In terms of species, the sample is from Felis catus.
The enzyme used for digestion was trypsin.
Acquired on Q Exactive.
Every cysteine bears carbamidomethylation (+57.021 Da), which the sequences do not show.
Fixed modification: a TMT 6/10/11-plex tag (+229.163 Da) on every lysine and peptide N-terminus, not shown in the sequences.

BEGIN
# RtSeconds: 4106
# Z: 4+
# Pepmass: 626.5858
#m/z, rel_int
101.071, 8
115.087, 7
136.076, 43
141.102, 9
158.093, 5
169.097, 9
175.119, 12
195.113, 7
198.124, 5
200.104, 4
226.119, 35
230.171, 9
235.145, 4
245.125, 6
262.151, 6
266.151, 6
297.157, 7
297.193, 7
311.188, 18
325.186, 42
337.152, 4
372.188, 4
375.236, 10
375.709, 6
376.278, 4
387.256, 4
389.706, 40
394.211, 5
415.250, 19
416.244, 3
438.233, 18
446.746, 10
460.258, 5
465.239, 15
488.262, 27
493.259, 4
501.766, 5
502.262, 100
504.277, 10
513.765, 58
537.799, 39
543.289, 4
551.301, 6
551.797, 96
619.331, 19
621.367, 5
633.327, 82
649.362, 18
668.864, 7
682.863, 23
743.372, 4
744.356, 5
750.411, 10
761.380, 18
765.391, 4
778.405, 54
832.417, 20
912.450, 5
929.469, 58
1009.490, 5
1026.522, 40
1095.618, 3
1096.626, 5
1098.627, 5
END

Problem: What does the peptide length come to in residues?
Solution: The peptide is 20 residues long.

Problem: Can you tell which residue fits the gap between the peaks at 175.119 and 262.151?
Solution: Taking the difference yields 87.032, in agreement with serine (S), residue mass 87.032.

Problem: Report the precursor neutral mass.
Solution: That works out to 2502.314 Da: (m/z − 1.00728) × 4.

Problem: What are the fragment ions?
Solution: Q immonium = 101.07, Y immonium = 136.08, internal-PA-CO = 141.10, y(1)-NH3 = 158.09, internal-PA = 169.10, y(1) = 175.12, internal-PP = 195.11, internal-QP-CO = 198.12, internal-AQ = 200.10, internal-QP = 226.12, whole tag = 230.17, y(2)-NH3 = 245.13, y(2) = 262.15, internal-PPA = 266.15, internal-PAQ = 297.16, b(4)^2 = 325.19, y(6)-H2O^2 = 372.19, y(3) = 375.24, a(2) = 387.26, b(5)^2 = 389.71, internal-PPAQ = 394.21, b(2) = 415.25, b(6)^2 = 438.23, y(8)^2 = 465.24, b(7)-H2O^2 = 493.26, b(7)^2 = 502.26, y(4) = 504.28, y(9)^2 = 513.77, b(8)^2 = 551.80, a(4) = 621.37, y(5) = 633.33, b(4) = 649.36, b(10)^2 = 682.86, y(6)-H2O = 743.37, y(6)-NH3 = 744.36, a(5) = 750.41, y(6) = 761.38, b(5) = 778.41, y(7) = 832.42, y(8)-NH3 = 912.45, y(8) = 929.47, y(9)-NH3 = 1009.49, y(9) = 1026.52

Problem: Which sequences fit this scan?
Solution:
1. GQPHEPQVYVLPPAQEELSR, confident